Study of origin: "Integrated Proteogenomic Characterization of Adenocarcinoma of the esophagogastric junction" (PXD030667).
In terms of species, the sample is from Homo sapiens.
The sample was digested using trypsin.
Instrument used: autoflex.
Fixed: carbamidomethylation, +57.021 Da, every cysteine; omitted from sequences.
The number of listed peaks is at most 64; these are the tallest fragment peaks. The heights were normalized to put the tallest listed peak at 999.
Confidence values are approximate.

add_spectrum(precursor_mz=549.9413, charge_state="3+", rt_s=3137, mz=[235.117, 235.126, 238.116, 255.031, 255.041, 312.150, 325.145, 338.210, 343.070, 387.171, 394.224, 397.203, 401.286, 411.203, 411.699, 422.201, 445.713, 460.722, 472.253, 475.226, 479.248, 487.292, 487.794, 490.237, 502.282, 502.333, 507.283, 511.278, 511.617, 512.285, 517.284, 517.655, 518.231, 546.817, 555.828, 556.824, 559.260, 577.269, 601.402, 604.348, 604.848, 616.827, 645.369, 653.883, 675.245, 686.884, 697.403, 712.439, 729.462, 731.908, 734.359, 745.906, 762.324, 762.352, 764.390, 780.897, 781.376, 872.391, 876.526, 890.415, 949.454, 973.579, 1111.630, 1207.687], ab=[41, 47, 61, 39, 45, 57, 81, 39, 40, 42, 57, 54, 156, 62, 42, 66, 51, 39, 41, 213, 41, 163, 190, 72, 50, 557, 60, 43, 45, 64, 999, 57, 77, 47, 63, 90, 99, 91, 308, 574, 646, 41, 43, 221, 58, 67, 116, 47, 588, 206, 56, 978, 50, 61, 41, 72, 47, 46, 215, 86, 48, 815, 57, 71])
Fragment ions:
- y(3), 401.286
- y(4), 502.333
- y(5), 601.402
- y(6), 729.462
- y(7), 876.526
- y(8), 973.579
- y(8)^2, 487.292
- y(9)^2, 555.828
- y(10), 1207.687
- y(10)^2, 604.348
- y(11)^2, 653.883
- y(12)^2, 697.403
- y(13)^2, 780.897
- b(2), 255.041
- b(6), 675.245
- y(6)-17, 712.439
- y(9)-18^2, 546.817
- y(11)-17^2, 645.369
- y(13)-98^2, 731.908
- b(6)-98, 577.269
- b(8)-98^2, 411.203
- b(9)-98, 949.454
- b(9)-98^2, 475.226
- prec-98^3, 517.284
- PH internal, 235.117
- PFQV internal, 472.253
- y(8)^2 M+1, 487.794
- y(10)^2 M+1, 604.848
Peptide candidates:
#1 SS[+79.9663]SVPHPFQVTLLR (fairly confident)
#2 SSS[+79.9663]VPHPFQVTLLR (doubtful)
Precursor mass error: -9.8 ppm | Share of listed intensity explained: 69% | Observed mass: 1646.802 Da | Order not shown by the fragments: L12-R14